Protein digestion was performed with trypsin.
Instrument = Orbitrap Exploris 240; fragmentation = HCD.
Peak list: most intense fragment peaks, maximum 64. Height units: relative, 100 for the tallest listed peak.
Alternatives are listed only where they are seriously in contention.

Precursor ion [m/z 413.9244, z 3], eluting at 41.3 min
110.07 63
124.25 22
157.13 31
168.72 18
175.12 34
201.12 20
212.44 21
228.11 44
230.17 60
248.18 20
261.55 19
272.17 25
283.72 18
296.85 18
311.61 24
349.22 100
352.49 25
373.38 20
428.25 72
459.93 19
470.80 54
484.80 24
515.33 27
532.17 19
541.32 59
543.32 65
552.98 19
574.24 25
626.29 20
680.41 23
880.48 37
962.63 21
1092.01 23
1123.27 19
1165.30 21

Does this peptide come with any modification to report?
Yes, the following: a TMT 6/10/11-plex tag on the N-terminus.

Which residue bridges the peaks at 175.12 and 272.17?
The spacing comes out at 97.05. That corresponds to proline (P), residue mass 97.05.

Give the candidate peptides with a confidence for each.
#1 [TMT6plex]-LAELRGVPR: secure, 98%

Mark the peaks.
y6(2+) 349.22
y4 428.25
b3 543.32
whole tag 230.17
y8-17 880.48
y1 175.12
a3 515.33
y2 272.17
b7(2+) 484.80
y6-17 680.41

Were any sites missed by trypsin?
The count is 1, after R5.

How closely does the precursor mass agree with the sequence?
The computed m/z is 413.9293; the error is therefore -11.9 ppm.

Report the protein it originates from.
Dihydropyrimidinase-related protein 2 (Dpysl2, O08553), residues 488 to 496.

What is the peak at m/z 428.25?
The peak at m/z 428.25 belongs to y4, i.e. the last 4 residues (GVPR), charge 1+.